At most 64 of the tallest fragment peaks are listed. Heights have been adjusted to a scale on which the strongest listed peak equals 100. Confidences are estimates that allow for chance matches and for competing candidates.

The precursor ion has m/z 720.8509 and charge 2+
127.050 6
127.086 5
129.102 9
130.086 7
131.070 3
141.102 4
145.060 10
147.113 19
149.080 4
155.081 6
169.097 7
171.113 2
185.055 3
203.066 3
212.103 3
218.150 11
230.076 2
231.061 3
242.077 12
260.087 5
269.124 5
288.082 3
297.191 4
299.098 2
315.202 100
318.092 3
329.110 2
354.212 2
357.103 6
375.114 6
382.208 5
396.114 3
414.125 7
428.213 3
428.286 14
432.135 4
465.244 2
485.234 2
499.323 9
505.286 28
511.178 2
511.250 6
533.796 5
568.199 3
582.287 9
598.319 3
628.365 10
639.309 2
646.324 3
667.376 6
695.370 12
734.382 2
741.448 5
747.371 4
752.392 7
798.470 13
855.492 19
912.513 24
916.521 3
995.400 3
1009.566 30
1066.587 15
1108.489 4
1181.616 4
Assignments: 127.050 = b2-H2O; 127.086 = internal-GP-CO; 129.102 = y1-H2O; 130.086 = y1-NH3; 141.102 = internal-PA-CO; 145.060 = b2; 147.113 = y1; 155.081 = internal-GP; 169.097 = internal-PA; 171.113 = internal-GL; 185.055 = internal-SD-H2O; 203.066 = internal-SD; 212.103 = internal-GPG; 218.150 = y2; 231.061 = internal-DD; 242.077 = b3-H2O; 260.087 = b3; 269.124 = internal-GPGG; 288.082 = internal-DDG; 297.191 = y3-H2O; 315.202 = y3; 318.092 = internal-SDD; 357.103 = b4-H2O; 375.114 = b4; 382.208 = internal-PGGGL; 414.125 = b5-H2O; 428.286 = y4; 432.135 = b5; 499.323 = y5; 505.286 = y11^2; 511.178 = b6-H2O; 511.250 = internal-PGGGLE; 533.796 = y12^2; 568.199 = b7-H2O; 628.365 = y6; 741.448 = y7; 798.470 = y8; 855.492 = y9; 912.513 = y10; 995.400 = b12-H2O; 1009.566 = y11; 1066.587 = y12; 1108.489 = b13-H2O; 1181.616 = y13
Rank 1: GSDDGPGGGLEALPAK
P(correct): 99%
Modified residues: none; Formula: C60H97N17O24; Monoisotopic mass: 1439.6892 Da; Precursor mass error: -1.4 ppm; Intensity explained: 85%; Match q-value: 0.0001

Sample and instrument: Sample source (organism): Marchantia polymorpha. The proteins were cleaved with trypsin. For these measurements the instrument was Orbitrap Exploris 480 and fragmentation was done by HCD.